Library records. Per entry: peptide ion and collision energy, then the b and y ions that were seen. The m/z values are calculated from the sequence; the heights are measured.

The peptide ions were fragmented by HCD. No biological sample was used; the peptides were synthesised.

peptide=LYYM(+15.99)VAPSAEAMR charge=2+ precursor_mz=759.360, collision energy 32
175.119 7 y1
277.155 20 b2
306.159 1 y2
377.197 5 y3
381.184 1 y7²⁺
416.703 1 y8²⁺
440.218 12 b3
506.239 1 y4
539.755 1 y10²⁺
577.276 2 y5
587.253 9 b4
664.308 3 y6
686.322 2 b5
757.359 1 b6
761.361 100 y7
832.398 63 y8
931.467 38 y9
941.444 1 b8
1078.502 11 y10
1241.565 7 y11

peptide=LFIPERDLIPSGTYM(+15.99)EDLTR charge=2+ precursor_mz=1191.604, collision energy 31
175.119 30 y1
261.160 28 b2
276.167 6 y2
389.251 100 y3
504.278 23 y4
633.320 7 y5
756.440 9 b6
871.467 50 b7
891.938 11 y15²⁺
984.551 5 b8
1004.986 13 y17²⁺
1097.635 51 b9
1285.573 33 y11
1439.789 5 b13

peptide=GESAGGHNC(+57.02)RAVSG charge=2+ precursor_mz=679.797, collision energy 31
163.071 5 y2
187.071 23 b2
274.103 22 b3
450.709 20 y8²⁺
479.220 12 y9²⁺
489.278 4 y5
507.730 39 y10²⁺
513.712 18 b10²⁺
543.249 33 y11²⁺
549.231 67 b11²⁺
586.765 81 y12²⁺
596.242 23 b7
598.765 100 b12²⁺
642.281 38 b13²⁺
649.309 18 y6
651.286 9 y13²⁺
710.285 4 b8
763.352 47 y7
900.410 27 y8
957.432 19 y9
1014.453 54 y10
1085.490 13 y11
1172.523 20 y12

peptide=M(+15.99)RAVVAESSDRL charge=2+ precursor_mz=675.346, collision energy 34
132.102 4 y1
288.203 100 y2
304.144 8 b2
375.181 3 b3
387.202 2 b7²⁺
403.230 4 y3
474.249 5 b4
490.262 5 y4
577.294 50 y5
601.828 27 y11²⁺
609.798 25 b11²⁺
644.355 11 b6
706.337 13 y6
773.397 20 b7
777.374 40 y7
860.429 4 b8
876.442 38 y8
947.461 2 b9
975.511 19 y9
1046.548 47 y10
1062.488 16 b10

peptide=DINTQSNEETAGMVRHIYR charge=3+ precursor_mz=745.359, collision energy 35
175.119 75 y1
229.118 32 b2
338.182 6 y2
343.161 15 b3
444.209 10 b4
451.266 2 y3
516.282 9 y8²⁺
551.801 8 y9²⁺
588.325 11 y4
602.324 26 y10²⁺
666.846 30 y11²⁺
731.367 16 y12²⁺
788.388 22 y13²⁺
831.904 100 y14²⁺
895.934 30 y15²⁺
946.458 33 y16²⁺
1003.479 31 y17²⁺

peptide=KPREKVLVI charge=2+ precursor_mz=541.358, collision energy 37
132.102 29 y1
226.155 9 b2
231.170 50 y2
369.735 49 b6²⁺
382.256 6 b3
426.277 100 b7²⁺
475.811 86 b8²⁺
511.299 19 b4
639.394 31 b5
738.462 86 b6
851.546 80 b7
856.561 10 y7
950.615 13 b8
953.614 20 y8

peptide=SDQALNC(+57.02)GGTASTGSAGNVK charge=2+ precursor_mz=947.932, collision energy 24
147.113 10 y1
203.066 3 b2
246.181 9 y2
331.125 21 b3
360.224 5 y3
402.162 63 b4
417.246 21 y4
488.283 15 y5
515.246 46 b5
575.315 11 y6
629.289 22 b6
632.336 27 y7
690.812 6 y15²⁺
733.384 26 y8
747.354 13 y16²⁺
782.873 17 y17²⁺
789.320 28 b7
820.416 48 y9
846.341 3 b8
846.902 18 y18²⁺
891.453 34 y10
903.362 6 b9
992.501 18 y11
1004.410 9 b10
1049.522 23 y12
1075.447 11 b11
1106.544 71 y13
1162.479 5 b12
1263.527 4 b13
1266.574 63 y14
1380.617 100 y15
1407.580 3 b15
1478.618 4 b16
1493.701 25 y16
1564.738 10 y17
1748.750 4 b19

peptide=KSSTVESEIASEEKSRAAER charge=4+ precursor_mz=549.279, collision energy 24
175.119 3 y1
216.134 1 b2
316.666 3 b6²⁺
388.199 5 y10³⁺
404.214 3 b4
409.236 3 y7²⁺
411.878 14 y11³⁺
424.703 4 b8²⁺
449.572 13 y12³⁺
473.757 6 y8²⁺
481.245 5 b9²⁺
492.586 5 y13³⁺
503.282 10 b5
521.597 14 y14³⁺
538.278 14 y9²⁺
564.611 3 y15³⁺
581.794 63 y10²⁺
617.313 100 y11²⁺
631.317 3 y17³⁺
632.325 10 b6
660.327 9 y18³⁺
673.855 32 y12²⁺
673.999 4 b19³⁺
689.338 27 y19³⁺
719.357 6 b7
738.376 6 y13²⁺
781.892 15 y14²⁺
846.413 7 y15²⁺
848.400 35 b8
895.948 2 y16²⁺
961.484 5 b9

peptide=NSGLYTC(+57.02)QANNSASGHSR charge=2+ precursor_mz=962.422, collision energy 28
202.082 65 b2
259.104 80 b3
262.151 49 y2
372.188 68 b4
399.210 23 y3
456.231 30 y4
543.263 35 y5
701.333 24 y7
776.831 22 y14²⁺
815.375 25 y8
929.418 55 y9
1000.456 75 y10
1128.514 67 y11
1288.545 68 y12
1389.592 100 y13
1552.656 42 y14

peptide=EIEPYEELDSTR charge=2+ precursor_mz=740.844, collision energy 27
175.119 2 y1
243.134 23 b2
276.167 2 y2
363.199 11 y3
372.177 11 b3
478.226 15 y4
506.733 4 y8²⁺
555.259 99 y9²⁺
591.310 18 y5
619.780 7 y10²⁺
632.293 2 b5
720.352 25 y6
761.335 1 b6
849.395 27 y7
890.378 1 b7
1003.462 1 b8
1012.458 15 y8
1109.511 100 y9
1238.554 19 y10

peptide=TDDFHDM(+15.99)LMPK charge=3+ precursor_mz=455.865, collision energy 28
147.113 47 y1
217.082 19 b2
244.166 100 y2
375.206 12 y3
444.209 39 y7²⁺
517.744 22 y8²⁺
575.257 49 y9²⁺
632.770 81 y10²⁺
635.326 5 y5
750.352 25 y6
887.411 10 y7